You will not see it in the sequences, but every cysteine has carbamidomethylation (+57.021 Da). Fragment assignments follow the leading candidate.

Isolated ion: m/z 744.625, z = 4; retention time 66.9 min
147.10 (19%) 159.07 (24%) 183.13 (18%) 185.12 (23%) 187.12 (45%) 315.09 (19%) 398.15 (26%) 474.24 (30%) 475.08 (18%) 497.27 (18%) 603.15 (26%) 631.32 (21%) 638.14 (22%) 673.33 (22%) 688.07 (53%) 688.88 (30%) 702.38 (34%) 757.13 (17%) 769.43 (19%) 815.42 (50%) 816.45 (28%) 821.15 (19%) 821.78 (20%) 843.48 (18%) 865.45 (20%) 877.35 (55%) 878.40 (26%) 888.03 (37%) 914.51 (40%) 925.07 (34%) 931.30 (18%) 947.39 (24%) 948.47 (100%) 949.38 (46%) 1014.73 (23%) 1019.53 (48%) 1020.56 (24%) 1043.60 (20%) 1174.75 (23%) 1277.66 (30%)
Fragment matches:
y(1)+ 147.10
a(2)+ 159.07
b(2)+ 187.12
b(3)+ 315.09
b(4)-H2O+ 398.15
b(5)-H2O+ 497.27
y(5)+ 631.32
y(21)+++ 821.15
b(15)++ 865.45
y(7)+ 877.35
y(7)+ 13C 878.40
y(23)+++ 888.03
y(8)+ 948.47
y(8)+ 13C 949.38
b(18)++ 1014.73
y(9)+ 1019.53
y(9)+ 13C 1020.56
y(20)++ 1174.75
What it could be:
1. ADQTVLTEDEKKELENLAAMDLELQ(+0.98)K	high, 85%
Modified residues: deamidation on Q25 | Formula: C126H211N31O49S | Intensity explained: 50% | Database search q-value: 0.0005 | Measured neutral mass: 2974.471 Da

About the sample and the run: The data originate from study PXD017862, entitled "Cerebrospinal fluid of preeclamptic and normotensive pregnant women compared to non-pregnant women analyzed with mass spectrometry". The material is from Homo sapiens. Conditions of this sample: material: cerebrospinal fluid; clinical group: non-pregnant. The proteins had been digested by trypsin. Fragment spectra were generated by HCD and measured on Orbitrap Fusion Lumos. Fragment tolerance: 0.5 m/z.